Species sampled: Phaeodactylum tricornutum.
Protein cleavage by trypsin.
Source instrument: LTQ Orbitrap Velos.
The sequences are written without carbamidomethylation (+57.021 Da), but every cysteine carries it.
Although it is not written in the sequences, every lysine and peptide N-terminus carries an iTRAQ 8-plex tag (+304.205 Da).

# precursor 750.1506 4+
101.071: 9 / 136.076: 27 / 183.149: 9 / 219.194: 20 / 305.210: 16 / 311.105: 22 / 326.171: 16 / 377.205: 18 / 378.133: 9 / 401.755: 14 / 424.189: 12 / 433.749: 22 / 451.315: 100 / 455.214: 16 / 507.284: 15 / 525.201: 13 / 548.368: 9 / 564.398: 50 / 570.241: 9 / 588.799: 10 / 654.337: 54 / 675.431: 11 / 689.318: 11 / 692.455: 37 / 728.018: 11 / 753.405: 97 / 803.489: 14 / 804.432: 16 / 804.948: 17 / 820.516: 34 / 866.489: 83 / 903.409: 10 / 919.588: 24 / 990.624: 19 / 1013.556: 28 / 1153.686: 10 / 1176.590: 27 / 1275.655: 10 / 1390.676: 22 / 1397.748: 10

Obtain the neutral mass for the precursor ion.
First m/z − 1.00728, then × 4: 2996.573 Da.

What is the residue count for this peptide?
Its length is 20 residues.

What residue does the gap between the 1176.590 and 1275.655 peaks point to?
The gap is 99.065, which matches valine (V), residue mass 99.068.

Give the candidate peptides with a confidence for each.
GYEVLFM[Dioxidation]VDPIDEYAVQQLK, 90%

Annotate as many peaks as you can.
Imm-Q	101.071
Imm-Y	136.076
whole tag	305.210
int FM[Dioxidation]	311.105
int DPI	326.171
int M[Dioxidation]VD	378.133
int LFM[Dioxidation]	424.189
y1	451.315
int PIDE	455.214
b2-H2O	507.284
int FM[Dioxidation]VD	525.201
y2	564.398
b3	654.337
y3-NH3	675.431
y3	692.455
b4	753.405
y4-NH3	803.489
y4	820.516
b5	866.489
y5	919.588
y6	990.624
b6	1013.556
y7	1153.686
b7	1176.590
b8	1275.655
b9	1390.676
y9	1397.748

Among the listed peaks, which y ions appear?
y1, y2, y3, y4, y5, y6, y7 and y9.

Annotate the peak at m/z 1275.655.
m/z 1275.655, ion b8, the first 8 residues (GYEVLFMV), charge 1+.

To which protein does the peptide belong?
Heat shock protein 90 (Q5DK78), residues 469 to 488.

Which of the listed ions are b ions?
b3, b4, b5, b6, b7, b8 and b9.